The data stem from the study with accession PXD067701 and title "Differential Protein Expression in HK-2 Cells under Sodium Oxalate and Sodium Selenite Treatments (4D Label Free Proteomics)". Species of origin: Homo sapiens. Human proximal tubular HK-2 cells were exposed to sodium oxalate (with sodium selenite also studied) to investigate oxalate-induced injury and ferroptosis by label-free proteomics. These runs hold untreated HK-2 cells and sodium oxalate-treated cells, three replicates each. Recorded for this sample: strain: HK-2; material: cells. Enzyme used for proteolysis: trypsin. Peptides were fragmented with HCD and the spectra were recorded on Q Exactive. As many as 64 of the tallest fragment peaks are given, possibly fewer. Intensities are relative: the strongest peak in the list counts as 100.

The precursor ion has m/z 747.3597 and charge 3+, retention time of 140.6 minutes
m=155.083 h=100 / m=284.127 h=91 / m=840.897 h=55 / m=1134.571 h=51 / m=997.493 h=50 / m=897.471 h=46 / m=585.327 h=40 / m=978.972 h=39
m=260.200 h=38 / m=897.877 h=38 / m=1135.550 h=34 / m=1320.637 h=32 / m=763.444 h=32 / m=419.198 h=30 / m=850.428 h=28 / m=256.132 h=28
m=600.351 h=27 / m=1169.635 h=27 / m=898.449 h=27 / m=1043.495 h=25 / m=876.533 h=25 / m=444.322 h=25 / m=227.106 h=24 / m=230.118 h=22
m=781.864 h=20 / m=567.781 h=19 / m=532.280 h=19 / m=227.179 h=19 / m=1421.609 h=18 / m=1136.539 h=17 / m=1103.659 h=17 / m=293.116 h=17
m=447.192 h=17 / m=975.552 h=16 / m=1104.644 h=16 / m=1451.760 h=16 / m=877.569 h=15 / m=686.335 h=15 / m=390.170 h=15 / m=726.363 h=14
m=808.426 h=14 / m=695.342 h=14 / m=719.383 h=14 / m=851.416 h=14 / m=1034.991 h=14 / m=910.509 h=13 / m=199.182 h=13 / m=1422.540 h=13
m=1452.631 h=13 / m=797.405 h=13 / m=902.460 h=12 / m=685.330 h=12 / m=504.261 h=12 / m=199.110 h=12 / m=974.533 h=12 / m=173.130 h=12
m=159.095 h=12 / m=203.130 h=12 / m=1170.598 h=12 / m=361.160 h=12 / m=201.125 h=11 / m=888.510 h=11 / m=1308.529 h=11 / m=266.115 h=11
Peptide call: GPEYLTQMWHFMC(cam)DALIK
Reliability: 0.99
Also possible: n/a
PTMs: carbamidomethylation on C13 | Theoretical neutral mass: 2239.0264 Da | Precursor error: +13.8 ppm | Cleavages seen: 11 of 17 | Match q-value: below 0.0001 | Taxon: Homo sapiens | Neutral mass: 2239.057 Da | Residues whose order the peaks leave open: G1-P2, T6-M8, C13-D14, A15-L16, I17-K18
Identified fragments:
b(2) 155.08
b(3) 284.13
y(13)^2 840.90
y(8) 997.49
y(15)^2 978.97
y(2) 260.20
y(10) 1320.64
a(4) 419.20
y(7) 850.43
a(3) 256.13
y(16)^2 1043.50
y(4) 444.32
y(12)-NH3^2 781.86
y(9)^2 567.78
b(4) 447.19
int(PEY) 390.17
y(6) 719.38
Imm-W 159.10
int(TQM) 361.16
b(3)-H2O 266.12